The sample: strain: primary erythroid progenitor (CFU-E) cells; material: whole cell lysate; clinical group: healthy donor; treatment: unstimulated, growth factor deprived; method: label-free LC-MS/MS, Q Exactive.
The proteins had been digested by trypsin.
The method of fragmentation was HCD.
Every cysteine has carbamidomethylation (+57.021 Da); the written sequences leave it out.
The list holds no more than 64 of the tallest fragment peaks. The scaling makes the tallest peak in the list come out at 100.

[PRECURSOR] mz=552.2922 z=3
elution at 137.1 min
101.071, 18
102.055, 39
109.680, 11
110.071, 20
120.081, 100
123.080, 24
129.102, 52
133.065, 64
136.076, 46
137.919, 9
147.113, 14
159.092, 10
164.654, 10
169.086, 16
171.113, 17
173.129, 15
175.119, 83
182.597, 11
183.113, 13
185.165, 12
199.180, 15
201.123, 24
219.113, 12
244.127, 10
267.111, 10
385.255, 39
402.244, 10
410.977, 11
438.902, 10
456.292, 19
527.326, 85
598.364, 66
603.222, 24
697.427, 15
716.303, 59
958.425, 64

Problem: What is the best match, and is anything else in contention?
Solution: [Acetyl]-M[Oxidation]EHFLLEVAAAPLR
Match confidence: confident
Other possibilities: none

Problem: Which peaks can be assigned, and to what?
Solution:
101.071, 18 none
102.055, 39 immonium E
109.680, 11 none
110.071, 20 immonium H
120.081, 100 immonium F
123.080, 24 none
129.102, 52 none
133.065, 64 none
136.076, 46 none
137.919, 9 none
147.113, 14 none
159.092, 10 none
164.654, 10 none
169.086, 16 none
171.113, 17 int VA
173.129, 15 none
175.119, 83 y1
182.597, 11 none
183.113, 13 none
185.165, 12 none
199.180, 15 none
201.123, 24 none
219.113, 12 none
244.127, 10 none
267.111, 10 none
385.255, 39 y3
402.244, 10 none
410.977, 11 none
438.902, 10 none
456.292, 19 y4
527.326, 85 y5
598.364, 66 y6
603.222, 24 b4
697.427, 15 y7
716.303, 59 b5
958.425, 64 b7

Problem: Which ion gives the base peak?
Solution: What appears at m/z 120.081 is immonium F, namely the immonium ion of phenylalanine.

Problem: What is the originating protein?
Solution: Midasin (MDN1, Q9NU22), residues 1 to 14.

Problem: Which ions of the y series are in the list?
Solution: y1, y3, y4, y5, y6 and y7.